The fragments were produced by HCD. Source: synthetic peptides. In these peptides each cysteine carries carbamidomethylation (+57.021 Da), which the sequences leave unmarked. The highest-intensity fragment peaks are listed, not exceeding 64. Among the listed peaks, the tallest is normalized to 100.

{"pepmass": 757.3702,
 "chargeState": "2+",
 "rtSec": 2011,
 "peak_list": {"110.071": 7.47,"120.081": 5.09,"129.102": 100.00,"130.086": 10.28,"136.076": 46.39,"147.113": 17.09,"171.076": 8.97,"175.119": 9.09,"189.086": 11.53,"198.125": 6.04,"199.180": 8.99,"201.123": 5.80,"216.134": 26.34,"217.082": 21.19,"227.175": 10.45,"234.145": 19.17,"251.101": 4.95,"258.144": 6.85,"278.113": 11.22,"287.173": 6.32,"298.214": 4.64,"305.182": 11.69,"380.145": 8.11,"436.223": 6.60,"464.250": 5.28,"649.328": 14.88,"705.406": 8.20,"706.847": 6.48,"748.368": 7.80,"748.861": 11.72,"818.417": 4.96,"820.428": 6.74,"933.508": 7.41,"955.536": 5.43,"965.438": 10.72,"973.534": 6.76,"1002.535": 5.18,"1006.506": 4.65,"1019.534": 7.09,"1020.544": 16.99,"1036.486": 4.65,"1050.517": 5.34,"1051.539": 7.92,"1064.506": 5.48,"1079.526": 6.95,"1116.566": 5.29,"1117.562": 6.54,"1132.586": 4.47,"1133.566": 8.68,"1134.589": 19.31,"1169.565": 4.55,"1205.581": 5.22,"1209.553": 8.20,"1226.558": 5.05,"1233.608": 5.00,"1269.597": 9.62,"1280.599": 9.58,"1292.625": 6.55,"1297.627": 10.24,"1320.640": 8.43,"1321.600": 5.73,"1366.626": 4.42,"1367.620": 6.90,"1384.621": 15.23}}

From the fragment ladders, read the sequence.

The precursor at m/z 757.3702, charge 2+, has a neutral mass of 1512.726 Da.

Here is the y series, read from the C-terminus and starting from water plus a proton (19.018):
y1 147.113: +128.095 = K
y2 234.145: +87.032 = S
y3 305.182: +71.037 = A
y4 436.223: +131.041 = M
y6 705.406: +269.183 = tentatively L/I + R, order unknown
y7 820.428: +115.022 = D
y8 933.508: +113.080 = L/I
y9 1020.544: +87.036 = S
y10 1134.589: +114.045 = N
What remains between the final y ion and the whole peptide (MH+)? 379.14 = a gap of unknown composition

The b series goes from the N-terminus, and its starting value is a proton (1.007):
b2 217.082: +216.075 = tentatively D + T, or E + S, order unknown
b3 380.145: +163.063 = Y
b? 965.438: +585.293 = a gap of unknown composition
b? 1209.553: +244.115 = tentatively F + P, or L/I + M, order unknown
b? 1280.599: +71.046 = A
b? 1367.620: +87.021 = S
Beyond the last b ion, up to the whole peptide (MH+, less water): 128.10 = K

Joining the ladders at b 965.438 and y 705.406: 156.10 = R
Joining the ladders at b 965.438 and y 436.223: 113.08 = L/I

These singly charged ions give only part of the sequence: <216.075>YNSLDRLMASK. Any L could be I.

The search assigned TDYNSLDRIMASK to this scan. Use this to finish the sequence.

TD accounts for the 216.075 gap (calc. 216.075).
Total: 1512.724 Da calculated, 1512.726 Da from the precursor.

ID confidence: 99%
Peak assignments: [(129.102, "y1-H2O"), (136.076, "immonium Y"), (216.134, "y2-H2O"), (217.082, "b2"), (1134.589, "y10"), (234.145, "y2"), (147.113, "y1"), (1020.544, "y9"), (649.328, "y11++"), (748.861, "precursor-NH3++"), (305.182, "y3"), (189.086, "a2"), (278.113, "internal YN"), (965.438, "b8"), (130.086, "y1-NH3"), (1280.599, "b11"), (705.406, "y6"), (1209.553, "b10"), (380.145, "b3"), (748.368, "precursor-H2O++"), (933.508, "y8"), (1367.620, "b12"), (820.428, "y7"), (436.223, "y4"), (1117.562, "y10-NH3"), (706.847, "y12++"), (287.173, "y3-H2O"), (201.123, "internal SL"), (1116.566, "y10-H2O"), (1002.535, "y9-H2O")]